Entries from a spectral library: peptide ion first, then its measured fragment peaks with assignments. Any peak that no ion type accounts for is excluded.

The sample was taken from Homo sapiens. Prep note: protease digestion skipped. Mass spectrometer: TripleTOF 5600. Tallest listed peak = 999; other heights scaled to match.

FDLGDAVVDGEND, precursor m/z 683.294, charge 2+
248.083 (716) y2
263.111 (361) b2
286.136 (423) int DLG
417.140 (363) y4-NH3
433.201 (398) b4
434.143 (369) y4
532.155 (524) y5-NH3
549.182 (423) y5
619.260 (438) b6
630.235 (444) y6-H2O
648.259 (999) y6
690.332 (453) a7
700.340 (569) b7-H2O
718.338 (804) b7
801.311 (716) y8-NH3
Confidence in the match: 99%